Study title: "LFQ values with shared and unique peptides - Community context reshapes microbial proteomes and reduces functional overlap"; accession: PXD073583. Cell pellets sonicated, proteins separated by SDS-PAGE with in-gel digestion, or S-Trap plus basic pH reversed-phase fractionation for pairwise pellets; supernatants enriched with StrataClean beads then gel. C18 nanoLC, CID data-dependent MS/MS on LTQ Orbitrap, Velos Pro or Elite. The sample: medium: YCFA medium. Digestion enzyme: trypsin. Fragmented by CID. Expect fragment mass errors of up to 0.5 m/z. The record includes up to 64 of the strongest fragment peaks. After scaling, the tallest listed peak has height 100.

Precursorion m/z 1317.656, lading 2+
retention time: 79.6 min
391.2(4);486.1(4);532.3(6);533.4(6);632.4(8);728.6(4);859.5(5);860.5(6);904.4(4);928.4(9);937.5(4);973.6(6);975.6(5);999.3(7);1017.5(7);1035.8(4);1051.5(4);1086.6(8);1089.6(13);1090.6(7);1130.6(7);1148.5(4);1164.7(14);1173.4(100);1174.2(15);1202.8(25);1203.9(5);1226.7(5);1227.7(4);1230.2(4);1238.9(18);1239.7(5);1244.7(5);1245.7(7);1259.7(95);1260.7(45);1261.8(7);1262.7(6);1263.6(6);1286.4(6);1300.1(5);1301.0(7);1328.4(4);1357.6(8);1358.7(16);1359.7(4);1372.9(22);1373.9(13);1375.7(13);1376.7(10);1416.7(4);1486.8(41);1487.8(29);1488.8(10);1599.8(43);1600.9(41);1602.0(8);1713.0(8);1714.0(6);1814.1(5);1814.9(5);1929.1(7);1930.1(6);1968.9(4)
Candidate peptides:
#1 ASMPGMMDTILNLGLNDEVVAAMIK (secure, 99%)
Mods: none
Molecular formula: C112H192N28O36S4
Calculated monoisotopic mass: 2633.2937 Da
Explained intensity: 79%
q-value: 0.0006
Measured neutral mass: 2633.297 Da
Identified fragments:
391.2(4) = y3;486.1(4) = n/a;532.3(6) = n/a;533.4(6) = y5;632.4(8) = y6;728.6(4) = n/a;859.5(5) = n/a;860.5(6) = y8;904.4(4) = b9-H2O;928.4(9) = n/a;937.5(4) = n/a;973.6(6) = n/a;975.6(5) = y9;999.3(7) = n/a;1017.5(7) = b10-H2O;1035.8(4) = n/a;1051.5(4) = n/a;1086.6(8) = n/a;1089.6(13) = y10;1090.6(7) = y10 13C;1130.6(7) = b11-H2O;1148.5(4) = b11;1164.7(14) = n/a;1173.4(100) = y22^2+;1174.2(15) = n/a;1202.8(25) = y11;1203.9(5) = y11 13C;1226.7(5) = n/a;1227.7(4) = n/a;1230.2(4) = n/a;1238.9(18) = y23^2+;1239.7(5) = n/a;1244.7(5) = b12-H2O;1245.7(7) = b12-NH3;1259.7(95) = y12;1260.7(45) = y12 13C;1261.8(7) = n/a;1262.7(6) = n/a;1263.6(6) = n/a;1286.4(6) = n/a;1300.1(5) = n/a;1301.0(7) = n/a;1328.4(4) = n/a;1357.6(8) = b13-H2O;1358.7(16) = b13-NH3;1359.7(4) = b13-NH3 13C;1372.9(22) = y13;1373.9(13) = y13 13C;1375.7(13) = b13;1376.7(10) = b13 13C;1416.7(4) = n/a;1486.8(41) = y14;1487.8(29) = y14 13C;1488.8(10) = n/a;1599.8(43) = y15;1600.9(41) = y15 13C;1602.0(8) = n/a;1713.0(8) = y16;1714.0(6) = y16 13C;1814.1(5) = y17;1814.9(5) = y17 13C;1929.1(7) = y18;1930.1(6) = y18 13C;1968.9(4) = n/a